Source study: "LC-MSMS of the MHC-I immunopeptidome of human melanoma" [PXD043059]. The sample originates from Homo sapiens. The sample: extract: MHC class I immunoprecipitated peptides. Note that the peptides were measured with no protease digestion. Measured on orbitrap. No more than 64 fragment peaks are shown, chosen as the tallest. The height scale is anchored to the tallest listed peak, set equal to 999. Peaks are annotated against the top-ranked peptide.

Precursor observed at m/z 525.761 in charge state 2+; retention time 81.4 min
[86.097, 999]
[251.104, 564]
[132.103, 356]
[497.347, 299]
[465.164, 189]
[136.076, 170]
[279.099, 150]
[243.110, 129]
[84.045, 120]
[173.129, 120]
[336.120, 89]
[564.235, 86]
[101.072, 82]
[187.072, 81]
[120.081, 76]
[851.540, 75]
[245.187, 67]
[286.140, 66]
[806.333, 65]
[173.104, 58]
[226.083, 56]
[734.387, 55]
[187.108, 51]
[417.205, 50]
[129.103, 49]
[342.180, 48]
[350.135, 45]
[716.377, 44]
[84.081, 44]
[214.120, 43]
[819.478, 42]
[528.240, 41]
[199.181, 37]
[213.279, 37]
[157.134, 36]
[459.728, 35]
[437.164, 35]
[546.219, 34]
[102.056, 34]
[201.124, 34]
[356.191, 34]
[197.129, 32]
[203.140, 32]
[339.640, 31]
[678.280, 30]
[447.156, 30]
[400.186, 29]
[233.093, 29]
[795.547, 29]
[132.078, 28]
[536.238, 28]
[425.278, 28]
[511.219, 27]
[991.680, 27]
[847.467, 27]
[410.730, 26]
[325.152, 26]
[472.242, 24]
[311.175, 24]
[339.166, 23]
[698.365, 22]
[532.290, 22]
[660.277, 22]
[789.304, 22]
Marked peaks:
y1 +L: 132.103
y2 +L: 245.187
b2 +DY: 279.099
b3 +G: 336.120
b4 +E: 465.164
b5 +V: 564.235
b6 +N: 678.280
b7 +Q: 806.333
b4-H2O: 447.156
b5-H2O: 546.219
b7-NH3: 789.304
a2: 251.104
a5: 536.238
internal GE: 187.072
internal VN: 214.120
internal NQ: 243.110
internal GEV: 286.140
internal VNQ: 342.180
internal YGE: 350.135
internal GEVN: 400.186
imm. E-H2O: 84.045
imm. L/I: 86.097
imm. Q: 101.072
imm. E: 102.056
imm. Y: 136.076
Best match: DYGEVNQLL (99%)
Chemical formula: C46H71N11O17
Calculated mass: 1049.5029 Da
Observed mass: 1049.507 Da
Residues whose order the peaks leave open: D1-Y2